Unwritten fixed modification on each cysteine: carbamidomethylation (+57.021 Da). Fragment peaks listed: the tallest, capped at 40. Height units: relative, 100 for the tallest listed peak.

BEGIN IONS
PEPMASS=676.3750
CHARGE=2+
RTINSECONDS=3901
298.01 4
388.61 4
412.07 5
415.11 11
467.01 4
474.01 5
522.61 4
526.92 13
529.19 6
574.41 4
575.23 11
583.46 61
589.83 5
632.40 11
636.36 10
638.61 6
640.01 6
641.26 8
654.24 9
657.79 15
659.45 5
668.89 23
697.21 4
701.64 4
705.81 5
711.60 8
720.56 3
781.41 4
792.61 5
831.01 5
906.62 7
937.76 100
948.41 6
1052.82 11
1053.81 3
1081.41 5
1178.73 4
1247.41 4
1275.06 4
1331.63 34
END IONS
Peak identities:
  583.46 y5
  711.60 y6
  937.76 y8
  1052.82 y9
  526.92 y9^2
  415.11 b4
  641.26 b6
  948.41 b9-17
  1053.81 y9 13C
Peptide call: GEIDPEKPVLVR (confidence 0.90)
Explained intensity: 50% | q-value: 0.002 | Source protein: Riboflavin biosynthesis protein RibBA (ribBA, A0A975BJ47) | Taxon: Desulfonema magnum | Precursor neutral mass: 1350.735 Da

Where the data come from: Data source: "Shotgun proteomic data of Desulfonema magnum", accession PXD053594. Taxonomy: Desulfonema magnum str. Montpellier. Sample details: material: cells; medium: 4-hydroxybenzoate; extract: whole-cell lysate, in-solution tryptic digest (shotgun). Cleaved with trypsin. Instrument = Bruker Daltonics amaZon series. Fragment m/z values are accurate only to about 0.5.